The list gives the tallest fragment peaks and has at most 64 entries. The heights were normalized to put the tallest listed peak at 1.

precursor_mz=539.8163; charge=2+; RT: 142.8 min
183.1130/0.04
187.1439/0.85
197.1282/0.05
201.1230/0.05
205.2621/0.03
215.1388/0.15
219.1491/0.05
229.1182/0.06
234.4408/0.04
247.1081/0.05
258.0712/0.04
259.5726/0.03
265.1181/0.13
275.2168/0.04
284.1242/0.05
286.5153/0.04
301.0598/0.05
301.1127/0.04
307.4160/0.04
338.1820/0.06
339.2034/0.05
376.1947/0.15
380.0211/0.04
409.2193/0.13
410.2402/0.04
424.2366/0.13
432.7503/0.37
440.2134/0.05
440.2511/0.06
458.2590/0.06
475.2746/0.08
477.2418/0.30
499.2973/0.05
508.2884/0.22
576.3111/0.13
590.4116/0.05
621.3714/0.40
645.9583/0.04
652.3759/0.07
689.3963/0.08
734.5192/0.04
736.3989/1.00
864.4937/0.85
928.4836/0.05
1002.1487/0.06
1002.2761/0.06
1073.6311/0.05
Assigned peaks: y2 +YR (338.1820), y3 +A (409.2193), y4 +V (508.2884), y5 +L (621.3714), y6 +D (736.3989), y7 +K (864.4937), y7^2 (432.7503), b2 +TI (215.1388), b4 +KD (458.2590), y7-NH3^2 (424.2366), b2-H2O (197.1282), b4-H2O (440.2511), a2 (187.1439), internal DL-CO (201.1230), internal DL (229.1182)
Likeliest peptide: TIKDLVAYR
ID confidence: firm
Formula: C49H83N13O14
Monoisotopic mass: 1077.6182 Da
Precursor error: -0.2 ppm
Explained intensity: 68%
Backbone bonds with an ion: 6 of 8
Protein match: Riboflavin biosynthesis protein RibBA (ribBA, Q8KC35)
Protein positions: 196-204
Precursor neutral mass: 1077.618 Da
Specificity: one end was not made by the enzyme
Order not fixed by the main ion series: T1-I2, Y8-R9

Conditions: Sample species: Chlorobaculum tepidum TLS. Sample details: material: whole cell lysate; time: 40 hours post incubation. The proteins underwent trypsin digestion. Fragmentation by HCD.